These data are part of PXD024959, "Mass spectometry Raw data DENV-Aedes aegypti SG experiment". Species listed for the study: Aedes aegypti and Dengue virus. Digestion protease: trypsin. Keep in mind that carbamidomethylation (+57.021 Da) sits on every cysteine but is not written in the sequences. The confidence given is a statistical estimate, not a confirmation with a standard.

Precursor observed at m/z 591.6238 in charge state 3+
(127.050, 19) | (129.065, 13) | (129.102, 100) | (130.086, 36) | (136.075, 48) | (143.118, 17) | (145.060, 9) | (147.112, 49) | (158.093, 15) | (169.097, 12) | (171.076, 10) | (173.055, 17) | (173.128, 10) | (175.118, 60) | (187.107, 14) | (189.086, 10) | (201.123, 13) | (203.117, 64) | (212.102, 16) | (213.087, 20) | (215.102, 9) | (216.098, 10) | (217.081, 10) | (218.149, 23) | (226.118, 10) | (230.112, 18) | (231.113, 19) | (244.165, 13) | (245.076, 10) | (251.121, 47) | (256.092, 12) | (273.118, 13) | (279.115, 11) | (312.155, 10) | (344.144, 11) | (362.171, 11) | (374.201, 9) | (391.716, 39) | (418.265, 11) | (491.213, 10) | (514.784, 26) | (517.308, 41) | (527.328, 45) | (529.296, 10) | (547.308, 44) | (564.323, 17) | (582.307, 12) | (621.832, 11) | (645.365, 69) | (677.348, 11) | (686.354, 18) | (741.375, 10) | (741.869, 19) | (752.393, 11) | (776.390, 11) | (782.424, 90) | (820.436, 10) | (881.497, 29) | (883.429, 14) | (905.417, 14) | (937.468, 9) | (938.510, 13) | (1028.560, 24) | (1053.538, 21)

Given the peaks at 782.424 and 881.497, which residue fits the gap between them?
The gap amounts to 99.073; the matching residue is valine (V) at residue mass 99.068.

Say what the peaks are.
a2 = 145.06, y1-NH3 = 158.09, b2 = 173.06, y1 = 175.12, b3-H2O = 256.09, EDV internal = 344.14, DVF internal = 362.17, y7++ = 391.72, EDVF internal = 491.21, y9++ = 514.78, y5 = 517.31, y10++ = 564.32, y11++ = 621.83, y6 = 645.37, y12-H2O++ = 677.35, y12++ = 686.35, y13-H2O++ = 741.38, y13-NH3++ = 741.87, y7 = 782.42, y8 = 881.50, y9 = 1028.56

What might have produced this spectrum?
GDTQEDVFVHQSAIAR
Match confidence: 0.99

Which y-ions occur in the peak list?
y1, y5, y6, y7, y8, y9, y10, y11 and y12.

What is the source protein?
Uncharacterized protein (5570335, A0A6I8TVN6, Aedes aegypti), residues 85 to 100; number of other genes with the same peptide: 1.

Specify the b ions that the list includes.
b2.